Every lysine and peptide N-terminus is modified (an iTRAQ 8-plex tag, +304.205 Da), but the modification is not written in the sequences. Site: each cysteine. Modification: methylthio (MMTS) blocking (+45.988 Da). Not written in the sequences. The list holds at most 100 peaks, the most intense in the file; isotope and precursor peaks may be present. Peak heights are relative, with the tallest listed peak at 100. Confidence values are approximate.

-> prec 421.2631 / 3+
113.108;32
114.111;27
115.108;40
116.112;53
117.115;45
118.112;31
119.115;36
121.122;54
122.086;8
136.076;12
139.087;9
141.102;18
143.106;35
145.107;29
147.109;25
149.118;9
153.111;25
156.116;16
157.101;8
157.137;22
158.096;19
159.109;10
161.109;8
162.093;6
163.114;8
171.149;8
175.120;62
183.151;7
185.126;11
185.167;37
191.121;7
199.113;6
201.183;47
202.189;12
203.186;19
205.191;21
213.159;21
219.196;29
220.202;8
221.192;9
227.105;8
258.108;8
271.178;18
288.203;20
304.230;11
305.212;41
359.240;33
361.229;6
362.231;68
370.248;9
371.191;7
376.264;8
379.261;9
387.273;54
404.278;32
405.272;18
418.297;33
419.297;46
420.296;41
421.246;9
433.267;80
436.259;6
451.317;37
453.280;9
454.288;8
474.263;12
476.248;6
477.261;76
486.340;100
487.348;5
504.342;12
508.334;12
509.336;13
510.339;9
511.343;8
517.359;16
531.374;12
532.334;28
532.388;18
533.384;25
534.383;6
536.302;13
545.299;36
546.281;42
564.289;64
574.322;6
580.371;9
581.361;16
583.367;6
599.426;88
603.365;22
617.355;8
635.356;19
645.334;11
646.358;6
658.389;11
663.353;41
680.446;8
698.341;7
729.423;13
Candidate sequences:
1. GDSVIVVLR (confidence 0.99)
Mods: only the fixed ones
Formula: C49[13C]7H100N15[15N]O16
Share of listed intensity explained: 45%
Backbone bonds with an ion: 8 of 8
Taxon: Homo sapiens
Neutral mass: 1260.767 Da
Order not shown by the fragments: none
Ions assigned:
- tag reporter, 113.108
- tag reporter, 114.111
- tag reporter, 115.108
- tag reporter, 116.112
- tag reporter, 117.115
- tag reporter, 118.112
- tag reporter, 119.115
- tag reporter, 121.122
- y1-17, 158.096
- y1, 175.120
- y2-17, 271.178
- y2, 288.203
- cleaved tag, 305.212
- b1, 362.231
- y3-17, 370.248
- y3, 387.273
- b2, 477.261
- y4, 486.340
- a3, 536.302
- b3-18, 546.281
- b3, 564.289
- y5, 599.426
- b4, 663.353

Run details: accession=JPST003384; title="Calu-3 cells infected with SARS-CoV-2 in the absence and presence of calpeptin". The sample comes from Homo sapiens. Peptides were produced with trypsin as the protease. Data acquired on TripleTOF 5600.